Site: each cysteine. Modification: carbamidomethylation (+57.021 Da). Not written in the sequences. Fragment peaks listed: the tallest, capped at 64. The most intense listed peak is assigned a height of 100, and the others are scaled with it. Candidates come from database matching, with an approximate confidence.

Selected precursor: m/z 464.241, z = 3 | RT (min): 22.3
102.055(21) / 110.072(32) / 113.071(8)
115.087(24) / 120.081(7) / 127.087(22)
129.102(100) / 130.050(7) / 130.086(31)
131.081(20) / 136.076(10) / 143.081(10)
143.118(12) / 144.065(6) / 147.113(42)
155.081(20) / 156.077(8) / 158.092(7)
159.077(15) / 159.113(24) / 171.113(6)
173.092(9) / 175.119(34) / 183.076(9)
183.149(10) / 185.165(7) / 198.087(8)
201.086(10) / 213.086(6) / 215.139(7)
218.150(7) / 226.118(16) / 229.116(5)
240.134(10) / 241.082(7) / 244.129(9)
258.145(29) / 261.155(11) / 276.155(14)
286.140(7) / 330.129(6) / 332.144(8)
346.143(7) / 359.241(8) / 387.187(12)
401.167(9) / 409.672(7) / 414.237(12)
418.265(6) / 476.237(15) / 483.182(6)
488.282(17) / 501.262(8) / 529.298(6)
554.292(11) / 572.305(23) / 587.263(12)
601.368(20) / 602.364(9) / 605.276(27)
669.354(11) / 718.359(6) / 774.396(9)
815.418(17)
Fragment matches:
* 175.119 = y(1) +R
* 359.241 = y(3) +AI
* 488.282 = y(4) +E
* 601.368 = y(5) +I
* 483.182 = b(4)
* 346.143 = b(6)²⁺ +AH
* 158.092 = y(1)-NH3
* 102.055 = immonium E
* 110.072 = immonium H
Sequences that fit: {"DTHEAHVIEAIR": "90%"}
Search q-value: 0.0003 | From protein: 60S ribosomal protein L10 (PTTT1_LOCUS41520, A0A8J9TUZ2) | Organism: Phaeodactylum tricornutum | Neutral mass: 1389.701 Da | Order not fixed by the main ion series: D1-E4, A5-H6, A10-I11
Probably mixed in: ASGLKDPIEAEEK/3 at m/z 462.91, with y(1) 147.113, b(2) 159.077, y(2) 276.155, y(4) 476.237, b(6) 572.305, y(5) 605.276, b(7) 669.354, y(6) 718.359, y(7) 815.418

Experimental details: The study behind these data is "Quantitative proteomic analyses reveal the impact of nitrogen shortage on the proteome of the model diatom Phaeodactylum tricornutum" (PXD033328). The sample was taken from Phaeodactylum tricornutum. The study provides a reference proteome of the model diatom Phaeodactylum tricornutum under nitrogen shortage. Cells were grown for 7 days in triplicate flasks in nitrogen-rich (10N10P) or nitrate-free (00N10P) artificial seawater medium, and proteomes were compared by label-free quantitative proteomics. Experimental condition: strain: Pt1 CCMP2561; material: cells; time: 7 days. Proteins were subjected to digestion with trypsin. Instrument used: Q Exactive HF. Fragmentation used: HCD.